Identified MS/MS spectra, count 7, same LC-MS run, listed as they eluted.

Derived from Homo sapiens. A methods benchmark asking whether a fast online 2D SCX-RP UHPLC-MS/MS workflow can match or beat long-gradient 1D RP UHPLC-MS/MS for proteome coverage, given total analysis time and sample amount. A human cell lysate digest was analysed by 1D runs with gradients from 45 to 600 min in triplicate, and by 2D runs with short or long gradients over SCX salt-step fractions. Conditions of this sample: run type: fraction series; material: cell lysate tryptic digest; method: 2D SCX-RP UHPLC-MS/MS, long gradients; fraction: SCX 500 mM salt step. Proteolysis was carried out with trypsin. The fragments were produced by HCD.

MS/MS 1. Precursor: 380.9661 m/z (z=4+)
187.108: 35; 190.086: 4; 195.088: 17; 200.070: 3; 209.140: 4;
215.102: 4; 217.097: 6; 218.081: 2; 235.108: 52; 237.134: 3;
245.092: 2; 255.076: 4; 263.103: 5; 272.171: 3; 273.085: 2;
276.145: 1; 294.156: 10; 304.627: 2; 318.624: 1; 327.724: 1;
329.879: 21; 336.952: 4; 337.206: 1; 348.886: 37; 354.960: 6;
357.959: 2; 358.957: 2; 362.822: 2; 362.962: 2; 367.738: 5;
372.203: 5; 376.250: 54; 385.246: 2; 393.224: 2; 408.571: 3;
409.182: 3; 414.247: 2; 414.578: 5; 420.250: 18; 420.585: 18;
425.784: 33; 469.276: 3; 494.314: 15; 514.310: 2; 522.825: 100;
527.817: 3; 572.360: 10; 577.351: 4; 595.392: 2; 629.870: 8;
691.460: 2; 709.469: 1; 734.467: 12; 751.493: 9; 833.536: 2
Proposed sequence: N[Deamidated]FDVGHVPIRLPR, 98%
Matched peaks:
187.108: 35 "internal DV-CO"; 190.086: 4 "unassigned"; 195.088: 17 "internal GH"; 200.070: 3 "unassigned"; 209.140: 4 "internal HV-CO";
215.102: 4 "internal DV"; 217.097: 6 "unassigned"; 218.081: 2 "unassigned"; 235.108: 52 "a2"; 237.134: 3 "internal HV";
245.092: 2 "b2-H2O"; 255.076: 4 "unassigned"; 263.103: 5 "b2"; 272.171: 3 "y2"; 273.085: 2 "unassigned";
276.145: 1 "unassigned"; 294.156: 10 "internal VGH"; 304.627: 2 "unassigned"; 318.624: 1 "unassigned"; 327.724: 1 "y5++";
329.879: 21 "y8+++"; 336.952: 4 "unassigned"; 337.206: 1 "unassigned"; 348.886: 37 "y9+++"; 354.960: 6 "unassigned";
357.959: 2 "unassigned"; 358.957: 2 "unassigned"; 362.822: 2 "unassigned"; 362.962: 2 "unassigned"; 367.738: 5 "y6-NH3++";
372.203: 5 "unassigned"; 376.250: 54 "y6++"; 385.246: 2 "unassigned"; 393.224: 2 "internal VGHV"; 408.571: 3 "unassigned";
409.182: 3 "internal DVGH"; 414.247: 2 "unassigned"; 414.578: 5 "unassigned"; 420.250: 18 "y11+++"; 420.585: 18 "y11+++ iso1";
425.784: 33 "y7++"; 469.276: 3 "y12+++"; 494.314: 15 "y8++"; 514.310: 2 "y9-NH3++"; 522.825: 100 "y9++";
527.817: 3 "unassigned"; 572.360: 10 "y10++"; 577.351: 4 "unassigned"; 595.392: 2 "unassigned"; 629.870: 8 "y11++";
691.460: 2 "unassigned"; 709.469: 1 "unassigned"; 734.467: 12 "y6-NH3"; 751.493: 9 "y6"; 833.536: 2 "y7-NH3"

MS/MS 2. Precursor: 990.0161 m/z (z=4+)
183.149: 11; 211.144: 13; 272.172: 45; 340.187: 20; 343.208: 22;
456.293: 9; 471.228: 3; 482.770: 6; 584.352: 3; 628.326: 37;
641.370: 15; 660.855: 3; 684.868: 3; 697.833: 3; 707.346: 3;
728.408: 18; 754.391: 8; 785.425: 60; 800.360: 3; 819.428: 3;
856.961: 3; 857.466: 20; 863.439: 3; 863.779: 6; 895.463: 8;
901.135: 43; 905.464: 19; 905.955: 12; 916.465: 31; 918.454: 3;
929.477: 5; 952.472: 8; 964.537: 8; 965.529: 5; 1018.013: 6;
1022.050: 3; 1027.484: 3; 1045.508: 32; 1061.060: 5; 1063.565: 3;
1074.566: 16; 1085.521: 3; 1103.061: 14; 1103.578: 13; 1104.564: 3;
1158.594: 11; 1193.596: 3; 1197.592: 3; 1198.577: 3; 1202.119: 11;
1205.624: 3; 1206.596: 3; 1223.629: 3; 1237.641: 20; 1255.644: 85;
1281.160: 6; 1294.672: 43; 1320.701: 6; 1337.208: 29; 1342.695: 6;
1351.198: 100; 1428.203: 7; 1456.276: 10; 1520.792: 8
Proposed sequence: NSSQEPRPTLSNTIQRPQLGPTANLPLEMGSGQLAPR selected as M+1, 90%
Matched peaks:
183.149: 11 "internal LP-CO"; 211.144: 13 "internal LP"; 272.172: 45 "y2"; 340.187: 20 "internal PLE"; 343.208: 22 "y3";
456.293: 9 "y4"; 471.228: 3 "internal PLEM"; 482.770: 6 "unassigned"; 584.352: 3 "y5"; 628.326: 37 "y12++";
641.370: 15 "y6"; 660.855: 3 "unassigned"; 684.868: 3 "y13++"; 697.833: 3 "b13-H2O++"; 707.346: 3 "unassigned";
728.408: 18 "y7"; 754.391: 8 "unassigned"; 785.425: 60 "y8"; 800.360: 3 "unassigned"; 819.428: 3 "y16-NH3++";
856.961: 3 "unassigned"; 857.466: 20 "unassigned"; 863.439: 3 "b24+++"; 863.779: 6 "b24+++ iso1"; 895.463: 8 "unassigned";
901.135: 43 "b25+++"; 905.464: 19 "b16++"; 905.955: 12 "unassigned"; 916.465: 31 "y9"; 918.454: 3 "unassigned";
929.477: 5 "unassigned"; 952.472: 8 "unassigned"; 964.537: 8 "unassigned"; 965.529: 5 "unassigned"; 1018.013: 6 "b18++";
1022.050: 3 "unassigned"; 1027.484: 3 "unassigned"; 1045.508: 32 "y10"; 1061.060: 5 "unassigned"; 1063.565: 3 "unassigned";
1074.566: 16 "b19++"; 1085.521: 3 "unassigned"; 1103.061: 14 "b20++"; 1103.578: 13 "unassigned"; 1104.564: 3 "unassigned";
1158.594: 11 "y11"; 1193.596: 3 "b22-NH3++"; 1197.592: 3 "b11"; 1198.577: 3 "unassigned"; 1202.119: 11 "b22++";
1205.624: 3 "unassigned"; 1206.596: 3 "unassigned"; 1223.629: 3 "unassigned"; 1237.641: 20 "b23++"; 1255.644: 85 "y12";
1281.160: 6 "unassigned"; 1294.672: 43 "b24++"; 1320.701: 6 "unassigned"; 1337.208: 29 "unassigned"; 1342.695: 6 "b25-NH3++";
1351.198: 100 "b25++"; 1428.203: 7 "unassigned"; 1456.276: 10 "b27++"; 1520.792: 8 "b28++"

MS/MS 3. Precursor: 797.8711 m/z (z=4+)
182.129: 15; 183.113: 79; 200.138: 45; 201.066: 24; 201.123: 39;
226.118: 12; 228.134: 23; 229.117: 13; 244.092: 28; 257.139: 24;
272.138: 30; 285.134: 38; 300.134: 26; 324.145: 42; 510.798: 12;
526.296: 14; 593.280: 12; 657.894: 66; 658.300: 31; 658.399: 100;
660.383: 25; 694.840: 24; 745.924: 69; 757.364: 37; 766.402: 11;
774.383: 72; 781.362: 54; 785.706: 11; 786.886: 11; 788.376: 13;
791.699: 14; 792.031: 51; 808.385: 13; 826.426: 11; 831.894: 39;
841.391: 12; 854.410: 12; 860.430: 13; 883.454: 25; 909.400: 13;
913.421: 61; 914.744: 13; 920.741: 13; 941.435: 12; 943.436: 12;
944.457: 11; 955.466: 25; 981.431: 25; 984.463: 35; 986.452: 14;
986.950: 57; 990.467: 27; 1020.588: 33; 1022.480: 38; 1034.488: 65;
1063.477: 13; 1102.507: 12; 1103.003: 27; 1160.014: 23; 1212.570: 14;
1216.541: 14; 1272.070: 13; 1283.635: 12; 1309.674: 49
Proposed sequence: YQHTGAVLDC[Carbamidomethyl]AFYDPTHAWSGGLDHQ[Deamidated]LK, 90%
Matched peaks:
182.129: 15 "unassigned"; 183.113: 79 "unassigned"; 200.138: 45 "unassigned"; 201.066: 24 "unassigned"; 201.123: 39 "unassigned";
226.118: 12 "unassigned"; 228.134: 23 "internal GAV"; 229.117: 13 "unassigned"; 244.092: 28 "unassigned"; 257.139: 24 "unassigned";
272.138: 30 "unassigned"; 285.134: 38 "unassigned"; 300.134: 26 "unassigned"; 324.145: 42 "unassigned"; 510.798: 12 "unassigned";
526.296: 14 "y4"; 593.280: 12 "internal PTHAW"; 657.894: 66 "unassigned"; 658.300: 31 "b6"; 658.399: 100 "unassigned";
660.383: 25 "unassigned"; 694.840: 24 "unassigned"; 745.924: 69 "unassigned"; 757.364: 37 "b7"; 766.402: 11 "unassigned";
774.383: 72 "y14++"; 781.362: 54 "unassigned"; 785.706: 11 "unassigned"; 786.886: 11 "unassigned"; 788.376: 13 "unassigned";
791.699: 14 "unassigned"; 792.031: 51 "unassigned"; 808.385: 13 "unassigned"; 826.426: 11 "unassigned"; 831.894: 39 "y15++";
841.391: 12 "unassigned"; 854.410: 12 "unassigned"; 860.430: 13 "unassigned"; 883.454: 25 "unassigned"; 909.400: 13 "unassigned";
913.421: 61 "y16++"; 914.744: 13 "unassigned"; 920.741: 13 "unassigned"; 941.435: 12 "unassigned"; 943.436: 12 "unassigned";
944.457: 11 "unassigned"; 955.466: 25 "y9"; 981.431: 25 "unassigned"; 984.463: 35 "unassigned"; 986.452: 14 "unassigned";
986.950: 57 "y17++"; 990.467: 27 "unassigned"; 1020.588: 33 "unassigned"; 1022.480: 38 "y18++"; 1034.488: 65 "unassigned";
1063.477: 13 "unassigned"; 1102.507: 12 "y19++"; 1103.003: 27 "y19++ iso1"; 1160.014: 23 "y20++"; 1212.570: 14 "unassigned";
1216.541: 14 "b11"; 1272.070: 13 "unassigned"; 1283.635: 12 "unassigned"; 1309.674: 49 "unassigned"

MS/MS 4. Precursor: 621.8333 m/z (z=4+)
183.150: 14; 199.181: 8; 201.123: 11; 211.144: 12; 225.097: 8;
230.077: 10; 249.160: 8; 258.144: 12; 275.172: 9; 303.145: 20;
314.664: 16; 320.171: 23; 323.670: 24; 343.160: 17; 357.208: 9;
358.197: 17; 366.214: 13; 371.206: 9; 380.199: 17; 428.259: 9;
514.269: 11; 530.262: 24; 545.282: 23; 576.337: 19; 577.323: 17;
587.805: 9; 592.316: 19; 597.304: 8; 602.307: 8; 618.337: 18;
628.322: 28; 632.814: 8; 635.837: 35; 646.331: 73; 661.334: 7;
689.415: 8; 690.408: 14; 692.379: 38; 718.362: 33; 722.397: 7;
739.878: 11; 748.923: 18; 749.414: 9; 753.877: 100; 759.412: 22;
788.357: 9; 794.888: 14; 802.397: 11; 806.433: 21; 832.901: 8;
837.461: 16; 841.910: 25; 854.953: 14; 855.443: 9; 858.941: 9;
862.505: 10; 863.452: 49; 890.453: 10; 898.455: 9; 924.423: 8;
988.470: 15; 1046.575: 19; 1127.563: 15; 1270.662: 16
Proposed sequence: YRPQTLNDLISHQ[Deamidated]DILSTIQK, 99%
Matched peaks:
183.150: 14 "unassigned"; 199.181: 8 "unassigned"; 201.123: 11 "internal IS"; 211.144: 12 "unassigned"; 225.097: 8 "internal SH";
230.077: 10 "internal ND"; 249.160: 8 "unassigned"; 258.144: 12 "y2-NH3"; 275.172: 9 "y2"; 303.145: 20 "b2-NH3";
314.664: 16 "b5-H2O++"; 320.171: 23 "b2"; 323.670: 24 "b5++"; 343.160: 17 "internal LND"; 357.208: 9 "unassigned";
358.197: 17 "unassigned"; 366.214: 13 "unassigned"; 371.206: 9 "b6-H2O++"; 380.199: 17 "unassigned"; 428.259: 9 "unassigned";
514.269: 11 "unassigned"; 530.262: 24 "unassigned"; 545.282: 23 "b4"; 576.337: 19 "y5"; 577.323: 17 "unassigned";
587.805: 9 "unassigned"; 592.316: 19 "y10++"; 597.304: 8 "unassigned"; 602.307: 8 "unassigned"; 618.337: 18 "a5";
628.322: 28 "b5-H2O"; 632.814: 8 "unassigned"; 635.837: 35 "y11++"; 646.331: 73 "b5"; 661.334: 7 "unassigned";
689.415: 8 "y6"; 690.408: 14 "unassigned"; 692.379: 38 "y12++"; 718.362: 33 "unassigned"; 722.397: 7 "y19+++";
739.878: 11 "unassigned"; 748.923: 18 "y13++"; 749.414: 9 "unassigned"; 753.877: 100 "unassigned"; 759.412: 22 "b6";
788.357: 9 "unassigned"; 794.888: 14 "unassigned"; 802.397: 11 "unassigned"; 806.433: 21 "y14++"; 832.901: 8 "b14-H2O++";
837.461: 16 "unassigned"; 841.910: 25 "b14++"; 854.953: 14 "y15-NH3++"; 855.443: 9 "b7-H2O"; 858.941: 9 "unassigned";
862.505: 10 "unassigned"; 863.452: 49 "y15++"; 890.453: 10 "unassigned"; 898.455: 9 "b15++"; 924.423: 8 "unassigned";
988.470: 15 "b8"; 1046.575: 19 "y9"; 1127.563: 15 "unassigned"; 1270.662: 16 "y11"

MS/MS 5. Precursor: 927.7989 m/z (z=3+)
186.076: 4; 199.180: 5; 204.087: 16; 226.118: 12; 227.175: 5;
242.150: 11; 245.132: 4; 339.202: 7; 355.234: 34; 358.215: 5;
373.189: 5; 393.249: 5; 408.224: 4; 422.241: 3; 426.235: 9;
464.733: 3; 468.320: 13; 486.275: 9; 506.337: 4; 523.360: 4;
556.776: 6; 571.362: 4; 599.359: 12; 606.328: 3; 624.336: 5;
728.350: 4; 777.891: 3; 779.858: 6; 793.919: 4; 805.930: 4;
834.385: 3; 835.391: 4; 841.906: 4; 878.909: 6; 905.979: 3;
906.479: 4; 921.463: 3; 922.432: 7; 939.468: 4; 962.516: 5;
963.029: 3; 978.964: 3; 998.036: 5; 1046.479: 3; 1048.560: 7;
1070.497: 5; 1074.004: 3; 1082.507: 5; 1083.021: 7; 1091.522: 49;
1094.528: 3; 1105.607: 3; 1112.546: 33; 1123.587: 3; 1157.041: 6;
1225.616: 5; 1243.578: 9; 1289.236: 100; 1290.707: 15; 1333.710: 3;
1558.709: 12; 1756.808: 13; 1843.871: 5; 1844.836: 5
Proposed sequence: ILQLMPQLSPTPSMMPSPNSHAAGFK selected as M+1, 90%
Matched peaks:
186.076: 4 "unassigned"; 199.180: 5 "a2"; 204.087: 16 "unassigned"; 226.118: 12 "internal PQ"; 227.175: 5 "b2";
242.150: 11 "internal LQ"; 245.132: 4 "internal LM"; 339.202: 7 "internal PQL"; 355.234: 34 "b3"; 358.215: 5 "unassigned";
373.189: 5 "internal QLM"; 393.249: 5 "unassigned"; 408.224: 4 "unassigned"; 422.241: 3 "y4"; 426.235: 9 "internal PQLS";
464.733: 3 "y9++"; 468.320: 13 "b4"; 486.275: 9 "internal LQLM"; 506.337: 4 "unassigned"; 523.360: 4 "unassigned";
556.776: 6 "y11++"; 571.362: 4 "a5"; 599.359: 12 "b5"; 606.328: 3 "unassigned"; 624.336: 5 "internal PQLSPT";
728.350: 4 "unassigned"; 777.891: 3 "unassigned"; 779.858: 6 "y15++"; 793.919: 4 "unassigned"; 805.930: 4 "unassigned";
834.385: 3 "unassigned"; 835.391: 4 "unassigned"; 841.906: 4 "unassigned"; 878.909: 6 "y17++"; 905.979: 3 "unassigned";
906.479: 4 "unassigned"; 921.463: 3 "parent-H2O+++"; 922.432: 7 "y18++"; 939.468: 4 "unassigned"; 962.516: 5 "unassigned";
963.029: 3 "unassigned"; 978.964: 3 "y19++"; 998.036: 5 "unassigned"; 1046.479: 3 "unassigned"; 1048.560: 7 "unassigned";
1070.497: 5 "unassigned"; 1074.004: 3 "unassigned"; 1082.507: 5 "y21-H2O++"; 1083.021: 7 "y21-NH3++"; 1091.522: 49 "y21++";
1094.528: 3 "y11-H2O"; 1105.607: 3 "unassigned"; 1112.546: 33 "y11"; 1123.587: 3 "unassigned"; 1157.041: 6 "y22++";
1225.616: 5 "unassigned"; 1243.578: 9 "y12"; 1289.236: 100 "unassigned"; 1290.707: 15 "unassigned"; 1333.710: 3 "unassigned";
1558.709: 12 "y15"; 1756.808: 13 "y17"; 1843.871: 5 "unassigned"; 1844.836: 5 "unassigned"

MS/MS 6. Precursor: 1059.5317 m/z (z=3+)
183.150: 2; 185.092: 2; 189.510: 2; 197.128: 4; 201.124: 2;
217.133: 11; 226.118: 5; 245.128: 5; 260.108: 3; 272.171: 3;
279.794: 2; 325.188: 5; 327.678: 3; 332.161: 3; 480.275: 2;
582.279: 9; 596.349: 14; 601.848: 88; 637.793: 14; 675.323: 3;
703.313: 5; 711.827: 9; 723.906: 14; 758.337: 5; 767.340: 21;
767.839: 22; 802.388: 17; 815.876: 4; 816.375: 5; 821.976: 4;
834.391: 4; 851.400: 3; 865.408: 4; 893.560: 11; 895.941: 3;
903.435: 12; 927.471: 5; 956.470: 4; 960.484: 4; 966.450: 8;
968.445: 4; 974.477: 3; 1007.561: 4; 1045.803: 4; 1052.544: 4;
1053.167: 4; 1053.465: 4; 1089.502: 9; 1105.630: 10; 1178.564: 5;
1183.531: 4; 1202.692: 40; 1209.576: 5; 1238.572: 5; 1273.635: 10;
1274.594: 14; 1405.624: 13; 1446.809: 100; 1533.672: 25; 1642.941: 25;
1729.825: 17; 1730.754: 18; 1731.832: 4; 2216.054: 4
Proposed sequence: PAYSFHVTADGQMQPVPFPPDALIGPGIPR selected as M+1, 90%
Matched peaks:
183.150: 2 "unassigned"; 185.092: 2 "unassigned"; 189.510: 2 "unassigned"; 197.128: 4 "internal PV"; 201.124: 2 "internal VT";
217.133: 11 "internal PF-CO"; 226.118: 5 "internal QP"; 245.128: 5 "internal PF"; 260.108: 3 "internal QM"; 272.171: 3 "y2";
279.794: 2 "unassigned"; 325.188: 5 "internal QPV"; 327.678: 3 "unassigned"; 332.161: 3 "b3"; 480.275: 2 "unassigned";
582.279: 9 "unassigned"; 596.349: 14 "y6"; 601.848: 88 "y12++"; 637.793: 14 "b12++"; 675.323: 3 "a6";
703.313: 5 "b6"; 711.827: 9 "unassigned"; 723.906: 14 "y14++"; 758.337: 5 "b14-H2O++"; 767.340: 21 "b14++";
767.839: 22 "b14++ iso1"; 802.388: 17 "b7"; 815.876: 4 "b15++"; 816.375: 5 "b15++ iso1"; 821.976: 4 "y16++";
834.391: 4 "unassigned"; 851.400: 3 "unassigned"; 865.408: 4 "b16++"; 893.560: 11 "y9"; 895.941: 3 "unassigned";
903.435: 12 "b8"; 927.471: 5 "unassigned"; 956.470: 4 "b9-H2O"; 960.484: 4 "unassigned"; 966.450: 8 "unassigned";
968.445: 4 "unassigned"; 974.477: 3 "b9"; 1007.561: 4 "unassigned"; 1045.803: 4 "unassigned"; 1052.544: 4 "unassigned";
1053.167: 4 "unassigned"; 1053.465: 4 "unassigned"; 1089.502: 9 "b10"; 1105.630: 10 "y11"; 1178.564: 5 "unassigned";
1183.531: 4 "unassigned"; 1202.692: 40 "y12"; 1209.576: 5 "unassigned"; 1238.572: 5 "unassigned"; 1273.635: 10 "unassigned";
1274.594: 14 "b12"; 1405.624: 13 "b13"; 1446.809: 100 "y14"; 1533.672: 25 "b14"; 1642.941: 25 "y16";
1729.825: 17 "b16"; 1730.754: 18 "unassigned"; 1731.832: 4 "unassigned"; 2216.054: 4 "unassigned"

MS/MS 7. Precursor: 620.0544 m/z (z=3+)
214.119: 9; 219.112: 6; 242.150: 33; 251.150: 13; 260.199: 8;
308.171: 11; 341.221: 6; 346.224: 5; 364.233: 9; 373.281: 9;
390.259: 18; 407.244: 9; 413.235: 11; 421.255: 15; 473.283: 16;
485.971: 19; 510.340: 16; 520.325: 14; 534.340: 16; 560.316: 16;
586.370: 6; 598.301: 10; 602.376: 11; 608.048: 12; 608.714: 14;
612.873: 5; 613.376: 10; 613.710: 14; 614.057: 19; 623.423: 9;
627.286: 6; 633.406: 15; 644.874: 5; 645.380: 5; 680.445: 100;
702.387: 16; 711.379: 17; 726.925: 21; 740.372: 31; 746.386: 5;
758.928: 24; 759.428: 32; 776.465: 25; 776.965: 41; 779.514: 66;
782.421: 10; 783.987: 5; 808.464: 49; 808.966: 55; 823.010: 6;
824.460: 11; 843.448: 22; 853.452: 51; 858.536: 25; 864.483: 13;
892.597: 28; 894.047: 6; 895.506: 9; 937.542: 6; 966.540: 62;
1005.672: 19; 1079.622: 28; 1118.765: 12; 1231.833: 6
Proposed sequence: AAAFQ[Deamidated]HLLLLVGIHLLK, 99%
Matched peaks:
214.119: 9 "b3"; 219.112: 6 "internal AF"; 242.150: 33 "unassigned"; 251.150: 13 "internal HL"; 260.199: 8 "y2";
308.171: 11 "internal GIH"; 341.221: 6 "unassigned"; 346.224: 5 "unassigned"; 364.233: 9 "internal HLL"; 373.281: 9 "y3";
390.259: 18 "y7++"; 407.244: 9 "unassigned"; 413.235: 11 "unassigned"; 421.255: 15 "internal GIHL"; 473.283: 16 "unassigned";
485.971: 19 "unassigned"; 510.340: 16 "y4"; 520.325: 14 "unassigned"; 534.340: 16 "unassigned"; 560.316: 16 "unassigned";
586.370: 6 "unassigned"; 598.301: 10 "unassigned"; 602.376: 11 "unassigned"; 608.048: 12 "unassigned"; 608.714: 14 "unassigned";
612.873: 5 "unassigned"; 613.376: 10 "unassigned"; 613.710: 14 "unassigned"; 614.057: 19 "unassigned"; 623.423: 9 "y5";
627.286: 6 "b6"; 633.406: 15 "unassigned"; 644.874: 5 "unassigned"; 645.380: 5 "unassigned"; 680.445: 100 "y6";
702.387: 16 "unassigned"; 711.379: 17 "unassigned"; 726.925: 21 "unassigned"; 740.372: 31 "b7"; 746.386: 5 "unassigned";
758.928: 24 "unassigned"; 759.428: 32 "unassigned"; 776.465: 25 "unassigned"; 776.965: 41 "unassigned"; 779.514: 66 "y7";
782.421: 10 "unassigned"; 783.987: 5 "unassigned"; 808.464: 49 "unassigned"; 808.966: 55 "unassigned"; 823.010: 6 "y14++";
824.460: 11 "unassigned"; 843.448: 22 "unassigned"; 853.452: 51 "b8"; 858.536: 25 "y15++"; 864.483: 13 "unassigned";
892.597: 28 "y8"; 894.047: 6 "y16++"; 895.506: 9 "unassigned"; 937.542: 6 "unassigned"; 966.540: 62 "b9";
1005.672: 19 "y9"; 1079.622: 28 "b10"; 1118.765: 12 "y10"; 1231.833: 6 "unassigned"